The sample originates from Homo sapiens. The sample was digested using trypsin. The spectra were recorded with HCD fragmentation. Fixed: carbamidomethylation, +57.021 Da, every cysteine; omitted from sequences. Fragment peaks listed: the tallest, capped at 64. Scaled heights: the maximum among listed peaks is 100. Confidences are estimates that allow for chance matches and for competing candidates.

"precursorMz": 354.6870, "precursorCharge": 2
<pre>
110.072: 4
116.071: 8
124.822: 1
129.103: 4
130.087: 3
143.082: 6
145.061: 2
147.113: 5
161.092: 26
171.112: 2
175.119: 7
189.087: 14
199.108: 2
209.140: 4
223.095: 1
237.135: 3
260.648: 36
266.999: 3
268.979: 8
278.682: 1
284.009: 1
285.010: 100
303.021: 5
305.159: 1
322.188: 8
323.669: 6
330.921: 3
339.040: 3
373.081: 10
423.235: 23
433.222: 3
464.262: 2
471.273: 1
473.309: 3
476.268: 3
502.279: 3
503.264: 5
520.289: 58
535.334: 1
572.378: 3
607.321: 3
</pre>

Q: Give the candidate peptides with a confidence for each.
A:
1) TSPTFR (0.99)

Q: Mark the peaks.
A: 520.289 y4; 260.648 y4^2+; 161.092 a2; 423.235 y3; 189.087 b2; 322.188 y2; 175.119 y1; 503.264 y4-NH3; 502.279 y4-H2O; 607.321 y5; 199.108 int PT; 171.112 int PT-CO; 305.159 y2-NH3

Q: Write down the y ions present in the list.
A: y1, y2, y3, y4 and y5.

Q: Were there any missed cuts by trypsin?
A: No missed sites.

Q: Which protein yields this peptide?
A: Large ribosomal subunit protein uL23 (RPL23A, P62750), residues 42 to 47.

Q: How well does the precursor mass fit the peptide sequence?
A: Using the theoretical m/z of 354.6874, one obtains an error of -1.1 ppm.